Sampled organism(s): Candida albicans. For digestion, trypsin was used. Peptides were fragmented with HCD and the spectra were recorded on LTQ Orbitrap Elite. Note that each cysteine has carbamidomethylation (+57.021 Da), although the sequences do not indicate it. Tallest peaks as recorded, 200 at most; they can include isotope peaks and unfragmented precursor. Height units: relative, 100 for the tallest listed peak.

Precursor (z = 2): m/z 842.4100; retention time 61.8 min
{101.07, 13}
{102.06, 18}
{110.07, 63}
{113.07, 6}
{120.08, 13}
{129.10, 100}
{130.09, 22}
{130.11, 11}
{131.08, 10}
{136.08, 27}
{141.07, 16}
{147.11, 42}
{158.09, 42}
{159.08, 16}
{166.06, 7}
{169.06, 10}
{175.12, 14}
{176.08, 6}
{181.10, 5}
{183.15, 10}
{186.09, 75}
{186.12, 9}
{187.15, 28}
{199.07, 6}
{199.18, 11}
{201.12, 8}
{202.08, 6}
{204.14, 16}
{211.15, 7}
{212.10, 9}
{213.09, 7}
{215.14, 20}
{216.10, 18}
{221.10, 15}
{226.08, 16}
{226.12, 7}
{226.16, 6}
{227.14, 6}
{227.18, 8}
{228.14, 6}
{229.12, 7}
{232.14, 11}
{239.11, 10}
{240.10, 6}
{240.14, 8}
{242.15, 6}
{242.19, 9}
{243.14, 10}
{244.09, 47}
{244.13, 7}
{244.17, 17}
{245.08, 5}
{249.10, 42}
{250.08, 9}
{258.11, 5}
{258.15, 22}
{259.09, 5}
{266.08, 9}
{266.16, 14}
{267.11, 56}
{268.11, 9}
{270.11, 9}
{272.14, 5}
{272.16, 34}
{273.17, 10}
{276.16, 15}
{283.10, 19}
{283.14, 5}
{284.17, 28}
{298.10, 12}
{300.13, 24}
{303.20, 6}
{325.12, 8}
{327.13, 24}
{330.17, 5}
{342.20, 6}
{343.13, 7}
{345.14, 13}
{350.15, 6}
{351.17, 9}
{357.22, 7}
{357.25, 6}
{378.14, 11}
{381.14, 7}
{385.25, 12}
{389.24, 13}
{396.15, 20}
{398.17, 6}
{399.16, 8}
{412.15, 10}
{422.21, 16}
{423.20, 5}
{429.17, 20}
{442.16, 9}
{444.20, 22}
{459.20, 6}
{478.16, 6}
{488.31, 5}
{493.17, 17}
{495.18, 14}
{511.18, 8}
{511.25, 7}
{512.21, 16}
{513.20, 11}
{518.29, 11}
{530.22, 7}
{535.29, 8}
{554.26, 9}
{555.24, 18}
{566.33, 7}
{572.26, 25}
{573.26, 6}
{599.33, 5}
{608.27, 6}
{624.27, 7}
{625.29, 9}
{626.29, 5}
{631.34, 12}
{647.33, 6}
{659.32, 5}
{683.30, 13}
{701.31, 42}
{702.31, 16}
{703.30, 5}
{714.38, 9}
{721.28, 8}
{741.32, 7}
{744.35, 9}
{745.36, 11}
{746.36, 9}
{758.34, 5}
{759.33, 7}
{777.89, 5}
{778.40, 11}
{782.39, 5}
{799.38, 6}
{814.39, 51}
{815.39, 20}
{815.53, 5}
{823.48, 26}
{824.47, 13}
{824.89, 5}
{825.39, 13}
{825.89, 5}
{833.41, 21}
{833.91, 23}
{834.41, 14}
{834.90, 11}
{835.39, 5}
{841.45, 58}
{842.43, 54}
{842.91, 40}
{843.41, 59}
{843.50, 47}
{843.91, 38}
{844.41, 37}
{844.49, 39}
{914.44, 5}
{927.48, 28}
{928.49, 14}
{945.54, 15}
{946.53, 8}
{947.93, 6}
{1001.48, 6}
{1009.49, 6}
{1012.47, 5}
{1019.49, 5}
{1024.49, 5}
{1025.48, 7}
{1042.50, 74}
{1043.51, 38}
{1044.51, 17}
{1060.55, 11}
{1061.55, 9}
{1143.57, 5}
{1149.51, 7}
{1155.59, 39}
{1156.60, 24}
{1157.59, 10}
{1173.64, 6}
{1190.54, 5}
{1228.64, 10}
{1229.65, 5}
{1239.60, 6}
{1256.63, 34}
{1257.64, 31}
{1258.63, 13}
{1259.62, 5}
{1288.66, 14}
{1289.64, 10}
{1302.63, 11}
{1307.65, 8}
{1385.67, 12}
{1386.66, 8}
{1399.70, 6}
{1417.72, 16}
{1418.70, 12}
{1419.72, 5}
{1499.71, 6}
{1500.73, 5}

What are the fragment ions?
147.11 y1 +K, 276.16 y2 +E, 389.24 y3 +L, 518.29 y4 +E, 647.33 y5 +E, 945.54 y8 +GKL, 1060.55 y9 +D, 1173.64 y10 +L, 1288.66 y11 +D, 1417.72 y12 +E, 777.89 y13^2 +H, 267.11 b2 +EH, 396.15 b3 +E, 511.18 b4 +D, 624.27 b5 +L, 129.10 y1-18, 130.09 y1-17, 258.15 y2-18, 1399.70 y12-18, 249.10 b2-18, 378.14 b3-18, 493.17 b4-18, 721.28 b6-18, 1019.49 b9-18, 1149.51 b10-17, 102.06 a1, 239.11 a2, 833.41 p-18^2, 833.91 p-17^2, 110.07 immonium H, 130.11 y1-18 M+1, 268.11 b2 M+1, 834.41 p-17^2 M+1, 1061.55 y9 M+1

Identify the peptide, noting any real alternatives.
EHEDLDGKLEELEK - 99%
Further peaks fit a co-eluting peptide: NANETIDIIEQCHK, 2+, precursor 842.90. Ions: 186.09 b2, 284.17 y2, 300.13 b3, 429.17 b4, 444.20 y3, 530.22 b5, 572.26 y4, 701.31 y5, 758.34 b7, 814.39 y6, 927.48 y7, 1042.50 y8, 1155.59 y9, 1256.63 y10